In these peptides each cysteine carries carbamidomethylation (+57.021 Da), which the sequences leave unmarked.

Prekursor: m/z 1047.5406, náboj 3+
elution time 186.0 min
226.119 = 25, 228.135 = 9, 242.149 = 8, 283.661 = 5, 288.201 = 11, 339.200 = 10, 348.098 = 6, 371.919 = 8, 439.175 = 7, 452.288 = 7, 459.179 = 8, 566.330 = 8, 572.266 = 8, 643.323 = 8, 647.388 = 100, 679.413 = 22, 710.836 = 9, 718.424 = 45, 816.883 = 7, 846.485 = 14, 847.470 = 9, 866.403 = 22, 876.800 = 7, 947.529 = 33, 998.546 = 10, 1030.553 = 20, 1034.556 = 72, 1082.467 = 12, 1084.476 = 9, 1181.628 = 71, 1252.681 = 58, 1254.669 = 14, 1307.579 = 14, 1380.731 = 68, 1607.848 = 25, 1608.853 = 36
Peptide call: ISDQQFFSEPQLINIQAFSTQAPYVLR [99%]
Formula: C144H218N36O43; Precursor error: +0.7 ppm; Cleavages seen: 14 of 26; Protein's organism: Homo sapiens
Peak annotations:
* 647.388 = y5
* 1034.556 = y9
* 1181.628 = y10
* 1380.731 = y12
* 1252.681 = y11
* 718.424 = y6
* 1608.853 = y14 M+1
* 947.529 = y8
* 226.119 = internal-PQ
* 1607.848 = y14
* 679.413 = internal-PQLINI
* 866.403 = b7
* 846.485 = y7
* 1307.579 = b11
* 1082.467 = b9
* 288.201 = y2
* 339.200 = internal-PQL
* 228.135 = internal-IN
* 242.149 = internal-QL
* 572.266 = b5
* 566.330 = internal-PQLIN
* 452.288 = internal-PQLI

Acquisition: The sample is from Homo sapiens. The proteins underwent trypsin digestion. Note that fragmentation was by HCD.